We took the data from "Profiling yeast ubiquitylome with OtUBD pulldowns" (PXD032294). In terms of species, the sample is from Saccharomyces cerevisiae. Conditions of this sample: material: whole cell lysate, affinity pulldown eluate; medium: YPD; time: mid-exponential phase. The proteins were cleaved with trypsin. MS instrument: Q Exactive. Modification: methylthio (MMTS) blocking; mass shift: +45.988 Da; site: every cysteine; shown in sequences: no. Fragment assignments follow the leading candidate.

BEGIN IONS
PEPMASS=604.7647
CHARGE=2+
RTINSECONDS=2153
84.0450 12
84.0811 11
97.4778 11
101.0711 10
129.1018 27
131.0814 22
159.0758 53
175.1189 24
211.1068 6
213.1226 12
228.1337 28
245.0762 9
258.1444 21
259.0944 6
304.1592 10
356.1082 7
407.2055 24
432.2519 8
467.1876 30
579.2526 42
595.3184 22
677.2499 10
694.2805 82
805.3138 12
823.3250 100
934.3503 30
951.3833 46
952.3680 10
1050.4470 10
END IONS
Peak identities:
y1 +R	175.1189
y3 +TM	407.2055
y5 +GD	579.2526
y6 +N[Deamidated]	694.2805
y7 +E	823.3250
y8 +Q	951.3833
y9 +V	1050.4470
b2 +SA	159.0758
b3 +V	258.1444
y6-NH3	677.2499
y7-H2O	805.3138
y8-NH3	934.3503
y8-H2O 2+	467.1876
a2	131.0814
int. VQ	228.1337
int. EN[Deamidated]	245.0762
immonium E-H2O	84.0450
immonium Q	101.0711
Possible sequences:
1. SAVQEN[Deamidated]GDTMR - firm
Modified residues: deamidation on N6
Precursor mass error: +0.8 ppm
Explained intensity: 81%
Cleavages seen: 7 of 10
Protein's organism: Saccharomyces cerevisiae